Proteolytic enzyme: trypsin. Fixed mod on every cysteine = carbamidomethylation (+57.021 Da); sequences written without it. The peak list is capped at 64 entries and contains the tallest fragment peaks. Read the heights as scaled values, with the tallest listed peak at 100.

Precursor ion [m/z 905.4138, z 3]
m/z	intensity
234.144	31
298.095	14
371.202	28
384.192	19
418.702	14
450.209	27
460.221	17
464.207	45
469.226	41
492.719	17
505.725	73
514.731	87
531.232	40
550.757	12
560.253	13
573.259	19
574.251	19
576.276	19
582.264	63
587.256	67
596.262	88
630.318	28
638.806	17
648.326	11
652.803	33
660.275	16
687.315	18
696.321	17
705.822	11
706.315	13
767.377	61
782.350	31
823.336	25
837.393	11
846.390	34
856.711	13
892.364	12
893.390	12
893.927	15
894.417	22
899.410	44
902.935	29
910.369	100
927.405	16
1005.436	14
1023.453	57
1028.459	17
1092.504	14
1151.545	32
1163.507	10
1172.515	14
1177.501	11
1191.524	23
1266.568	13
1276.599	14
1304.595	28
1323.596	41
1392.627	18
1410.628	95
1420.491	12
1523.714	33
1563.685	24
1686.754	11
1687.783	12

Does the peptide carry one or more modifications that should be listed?
No modification to report.

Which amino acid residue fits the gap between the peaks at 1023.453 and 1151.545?
Taking the difference yields 128.092, in agreement with lysine (K), residue mass 128.095.

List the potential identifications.
RPSTSTHCTYISGDKISYECHSK, probability 0.99

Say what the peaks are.
234.144: y2
371.202: y3
531.232: y4
660.275: y5
823.336: y6
910.369: y7
1023.453: y8
1151.545: y9
576.276: y9++
1266.568: y10
1323.596: y11
1410.628: y12
705.822: y12++
1523.714: y13
894.417: y15++
630.318: b6
767.377: b7
384.192: b7++
927.405: b8
464.207: b8++
1028.459: b9
514.731: b9++
1191.524: b10
596.262: b10++
1304.595: b11
652.803: b11++
696.321: b12++
1563.685: b14
782.350: b14++
846.390: b15++
902.935: b16++
1092.504: b19++
1172.515: b20++
892.364: y7-H2O
1005.436: y8-H2O
1392.627: y12-H2O
505.725: b9-H2O++
587.256: b10-H2O++
687.315: b12-H2O++
837.393: b15-H2O++
893.927: b16-H2O++
1163.507: b20-H2O++
1276.599: a11
899.410: parent-H2O+++
298.095: internal HC

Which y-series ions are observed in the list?
y2, y3, y4, y5, y6, y7, y8, y9, y10, y11, y12, y13 and y15.

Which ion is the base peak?
m/z 910.369 is assigned as y7, that is, the last 7 residues (SYECHSK), charge 1+.

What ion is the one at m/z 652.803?
The ion at m/z 652.803 is b11++, corresponding to the first 11 residues (RPSTSTHCTYI), charge 2+.